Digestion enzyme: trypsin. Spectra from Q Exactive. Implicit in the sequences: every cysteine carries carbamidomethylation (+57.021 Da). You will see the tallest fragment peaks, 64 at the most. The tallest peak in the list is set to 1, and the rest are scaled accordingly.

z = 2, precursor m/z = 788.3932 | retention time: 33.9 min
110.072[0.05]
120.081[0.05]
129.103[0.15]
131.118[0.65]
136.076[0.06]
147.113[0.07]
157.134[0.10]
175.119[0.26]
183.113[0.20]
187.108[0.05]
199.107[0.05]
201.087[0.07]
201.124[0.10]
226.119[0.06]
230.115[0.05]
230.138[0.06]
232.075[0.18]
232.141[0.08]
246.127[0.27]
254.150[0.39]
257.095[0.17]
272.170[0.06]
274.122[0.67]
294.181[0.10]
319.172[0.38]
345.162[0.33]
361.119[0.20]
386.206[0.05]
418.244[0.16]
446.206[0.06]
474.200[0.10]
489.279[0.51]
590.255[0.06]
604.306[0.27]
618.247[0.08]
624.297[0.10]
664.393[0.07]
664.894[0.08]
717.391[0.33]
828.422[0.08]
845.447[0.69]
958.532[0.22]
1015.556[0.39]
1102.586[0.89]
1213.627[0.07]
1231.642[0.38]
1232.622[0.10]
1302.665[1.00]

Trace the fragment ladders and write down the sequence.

The precursor ion at m/z 788.3932 carries charge 2+, so its neutral mass is 1574.772 Da.

y-ion series, C-terminus onward, starting at 19.018 (water plus a proton):
y1 175.119: +156.101 = R
y2 232.141: +57.022 = G
y3 319.172: +87.031 = S
y4 418.244: +99.072 = V
y5 489.279: +71.035 = A
y6 604.306: +115.027 = D
y7 717.391: +113.085 = L/I
y8 845.447: +128.056 = Q
y9 958.532: +113.085 = L/I
y10 1015.556: +57.024 = G
y11 1102.586: +87.030 = S
y12 1231.642: +129.056 = E
y13 1302.665: +71.023 = A
MH+ - last y ion: 273.11 = a gap that fits C(+57.02) + L/I, or S + W (order open)

Beginning at a proton (1.007), read the b ions from the N-terminus:
b2 274.122: +273.115 = a gap that fits C(+57.02) + L/I, or S + W (order open)
b3 345.162: +71.040 = A
b4 474.200: +129.038 = E

Result: (273.115 Da)AESGLQLDAVSGR, incomplete where a mass is shown. L is written for L/I.

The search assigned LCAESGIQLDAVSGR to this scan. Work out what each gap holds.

- LC[Carbamidomethyl]: calculated 273.115, observed 273.115
The peptide's calculated mass is 1574.772 Da.

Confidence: 99%
Peak identities:
mz,ion
1302.665,y13+
1102.586,y11+
845.447,y8+
274.122,b2+
489.279,y5+
1015.556,y10+
1231.642,y12+
319.172,y3+
345.162,b3+
717.391,y7+
246.127,a2+
604.306,y6+
175.119,y1+
958.532,y9+
361.119,internal CAE
232.075,internal CA
418.244,y4+
474.200,b4+
828.422,y8-NH3+
232.141,y2+
1213.627,y12-H2O+
201.087,internal AE
446.206,a4+
386.206,internal SGIQ
187.108,internal VS